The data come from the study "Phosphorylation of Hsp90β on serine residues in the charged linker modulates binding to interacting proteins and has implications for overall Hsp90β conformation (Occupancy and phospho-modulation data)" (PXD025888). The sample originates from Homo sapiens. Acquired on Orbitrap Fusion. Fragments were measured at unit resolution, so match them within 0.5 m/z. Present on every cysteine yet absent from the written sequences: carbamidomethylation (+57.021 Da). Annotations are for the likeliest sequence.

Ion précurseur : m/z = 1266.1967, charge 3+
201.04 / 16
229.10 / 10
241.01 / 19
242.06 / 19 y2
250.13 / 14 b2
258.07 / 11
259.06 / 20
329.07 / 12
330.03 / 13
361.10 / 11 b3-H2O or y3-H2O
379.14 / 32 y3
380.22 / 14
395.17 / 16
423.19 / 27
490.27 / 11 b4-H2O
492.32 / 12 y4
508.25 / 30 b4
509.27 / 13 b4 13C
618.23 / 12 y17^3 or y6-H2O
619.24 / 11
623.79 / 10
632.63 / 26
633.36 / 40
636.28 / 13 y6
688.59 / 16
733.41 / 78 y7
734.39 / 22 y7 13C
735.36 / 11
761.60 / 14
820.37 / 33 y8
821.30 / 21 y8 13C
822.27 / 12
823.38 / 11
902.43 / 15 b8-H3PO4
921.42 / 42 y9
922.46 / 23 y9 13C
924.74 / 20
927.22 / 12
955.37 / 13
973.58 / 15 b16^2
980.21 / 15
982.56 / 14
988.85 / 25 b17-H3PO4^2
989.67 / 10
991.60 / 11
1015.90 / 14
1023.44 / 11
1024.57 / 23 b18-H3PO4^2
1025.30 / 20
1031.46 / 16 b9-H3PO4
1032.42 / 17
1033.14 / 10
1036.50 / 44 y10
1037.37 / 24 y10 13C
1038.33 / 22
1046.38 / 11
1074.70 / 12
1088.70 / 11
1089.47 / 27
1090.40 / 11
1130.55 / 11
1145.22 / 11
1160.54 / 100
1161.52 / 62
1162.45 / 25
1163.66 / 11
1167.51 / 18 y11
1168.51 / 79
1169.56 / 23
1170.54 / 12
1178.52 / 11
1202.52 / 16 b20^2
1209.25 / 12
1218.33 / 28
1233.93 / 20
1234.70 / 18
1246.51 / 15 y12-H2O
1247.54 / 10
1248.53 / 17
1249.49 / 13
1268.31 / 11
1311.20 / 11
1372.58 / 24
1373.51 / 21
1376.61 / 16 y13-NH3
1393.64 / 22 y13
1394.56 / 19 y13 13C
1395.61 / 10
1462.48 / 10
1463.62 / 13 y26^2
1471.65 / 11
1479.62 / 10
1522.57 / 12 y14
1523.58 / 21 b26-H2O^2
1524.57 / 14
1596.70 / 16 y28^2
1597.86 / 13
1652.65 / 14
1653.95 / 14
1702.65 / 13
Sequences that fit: {"IK(+8)EEPVS(ph)EEGEEDEEQEAEEEPMDTSPSGLHSK(+8)": 0.99}
Mods: a heavy SILAC label on K2, phosphorylation on S7 and a heavy SILAC label on K33
Chemical formula: C139[13C]12H235N34[15N]4O71PS
Monoisotopic mass: 3795.5689 Da
Mass error: -0.2 ppm
Share of listed intensity explained: 37%
Cleavages seen: 16 of 32
Order taken from the database: I1-K2, V6-S7, E8-Q16, E17-E19, E21-P22, S28-G29, S32-K33